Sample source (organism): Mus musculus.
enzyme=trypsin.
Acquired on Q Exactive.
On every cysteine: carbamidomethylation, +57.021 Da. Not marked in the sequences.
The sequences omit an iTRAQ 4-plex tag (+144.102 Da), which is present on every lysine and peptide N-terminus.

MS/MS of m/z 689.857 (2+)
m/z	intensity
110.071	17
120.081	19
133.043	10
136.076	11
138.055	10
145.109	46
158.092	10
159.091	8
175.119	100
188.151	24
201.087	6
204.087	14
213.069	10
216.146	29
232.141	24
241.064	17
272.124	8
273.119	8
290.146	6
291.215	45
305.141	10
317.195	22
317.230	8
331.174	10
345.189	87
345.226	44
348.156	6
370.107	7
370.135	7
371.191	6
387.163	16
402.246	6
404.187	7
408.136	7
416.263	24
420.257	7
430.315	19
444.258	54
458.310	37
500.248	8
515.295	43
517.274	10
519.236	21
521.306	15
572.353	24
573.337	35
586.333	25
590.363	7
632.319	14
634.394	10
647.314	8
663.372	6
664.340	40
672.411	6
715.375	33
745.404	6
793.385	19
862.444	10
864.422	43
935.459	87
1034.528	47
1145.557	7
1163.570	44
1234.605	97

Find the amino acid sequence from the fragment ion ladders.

In neutral form, the 2+ precursor at m/z 689.857 has a mass of 1377.699 Da.

y ladder from the C-terminus, baseline water + proton = 19.018:
y1 175.119: +156.101 = R
y2 290.146: +115.027 = D
y3 404.187: +114.041 = N
y4 517.274: +113.087 = L/I
y5 664.340: +147.066 = F
y6 793.385: +129.045 = E
y7 864.422: +71.037 = A
y8 935.459: +71.037 = A
y9 1034.528: +99.069 = V
y10 1163.570: +129.042 = E
MH+ - last y ion: 215.14 = A with the terminal +144.10

b series, reading in from the N-terminus, initial value a proton (1.007):
b1 216.146: +215.139 = A with the terminal +144.10
b2 345.189: +129.043 = E
b3 444.258: +99.069 = V
b4 515.295: +71.037 = A
b5 586.333: +71.038 = A
b6 715.375: +129.042 = E
b7 862.444: +147.069 = F

Match = AEVAAEFLNDR, mass (calc.) = 1377.701 Da. The mass differences alone cannot distinguish L from I.

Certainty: near certain, 99%
Annotated peaks:
175.12	y1
290.15	y2
404.19	y3
517.27	y4
664.34	y5
793.39	y6
864.42	y7
935.46	y8
1034.53	y9
1163.57	y10
216.15	b1
345.19	b2
444.26	b3
515.30	b4
586.33	b5
715.38	b6
862.44	b7
158.09	y1-NH3
273.12	y2-NH3
387.16	y3-NH3
500.25	y4-NH3
647.31	y5-NH3
1145.56	y10-H2O
188.15	a1
317.20	a2
416.26	a3
201.09	int. AE
272.12	int. AAE
348.16	int. AEF
371.19	int. EVAA
120.08	imm(F)
145.11	whole tag